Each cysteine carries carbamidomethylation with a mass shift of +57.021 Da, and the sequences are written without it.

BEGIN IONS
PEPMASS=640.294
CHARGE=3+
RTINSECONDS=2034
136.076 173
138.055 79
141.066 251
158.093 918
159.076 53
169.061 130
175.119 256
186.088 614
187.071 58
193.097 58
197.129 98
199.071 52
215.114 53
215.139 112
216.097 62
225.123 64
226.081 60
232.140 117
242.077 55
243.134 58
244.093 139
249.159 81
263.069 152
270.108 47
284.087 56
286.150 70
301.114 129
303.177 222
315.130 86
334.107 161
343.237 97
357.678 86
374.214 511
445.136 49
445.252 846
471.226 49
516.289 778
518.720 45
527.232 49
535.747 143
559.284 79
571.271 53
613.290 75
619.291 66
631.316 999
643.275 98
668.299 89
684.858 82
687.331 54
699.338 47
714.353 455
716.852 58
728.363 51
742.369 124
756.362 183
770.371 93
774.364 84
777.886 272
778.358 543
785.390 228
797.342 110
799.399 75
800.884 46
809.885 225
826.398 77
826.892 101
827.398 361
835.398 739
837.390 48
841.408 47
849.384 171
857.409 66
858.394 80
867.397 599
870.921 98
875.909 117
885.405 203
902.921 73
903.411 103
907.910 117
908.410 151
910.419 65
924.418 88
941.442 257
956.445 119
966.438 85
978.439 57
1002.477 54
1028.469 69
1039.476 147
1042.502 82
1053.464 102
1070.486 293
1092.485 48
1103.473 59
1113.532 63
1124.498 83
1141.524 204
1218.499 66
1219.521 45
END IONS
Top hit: NADADRLANEAM[Oxidation]DAAAAGR
Estimated confidence: 99%
PTMs: oxidation on M12
Elemental formula: C74H123N27O31S
Species: Frankia alni
Measured neutral mass: 1917.860 Da
Order not fixed by the main ion series: none
Fragment annotation: 631.316 y7 | 158.093 a2 | 445.252 y5 | 516.289 y6 | 835.398 y17-CH4SO++ | 186.088 b2 | 867.397 y17++ | 778.358 y8 | 374.214 y4 | 714.353 y8-CH4SO | 827.398 b8 | 1070.486 b10 | 777.886 y16-CH4SO++ | 941.442 b9 | 175.119 y1 | 785.390 y9-CH4SO | 809.885 y16++ | 303.177 y3 | 1141.524 b11 | 756.362 b7 | 849.384 y9 | 334.107 internal-AM[Oxidation]D | 263.069 internal-M[Oxidation]D | 535.747 b10++ | 244.093 internal-NE | 169.061 b2-NH3 | 301.114 b3 | 742.369 y15-CH4SO++ | 232.140 y2 | 1053.464 b10-NH3 | 643.275 b6 | 870.921 y18-CH4SO++ | 924.418 b9-NH3 | 315.130 internal-ANE | 774.364 y15++ | 1124.498 b11-NH3 | 858.394 y17-H2O++ | 902.921 y18++ | 286.150 y3-NH3 | 1028.469 y11-CH4SO | 1113.532 a11 | 216.097 internal-NE-CO | 226.081 internal-NE-H2O | 187.071 internal-AD | 716.852 y14++ | 978.439 y10 | 284.087 b3-NH3 | 215.114 y2-NH3 | 159.076 internal-AD-CO | 571.271 b11++ | 471.226 b9++ | 527.232 b10-NH3++ | 800.884 y16-H2O++

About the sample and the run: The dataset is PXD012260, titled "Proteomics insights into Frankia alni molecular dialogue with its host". This sample is of Frankia alni ACN14a origin. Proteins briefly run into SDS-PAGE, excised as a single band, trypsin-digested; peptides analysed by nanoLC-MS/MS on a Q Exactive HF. Sample conditions: strain: ACN14a. Proteolysis: trypsin.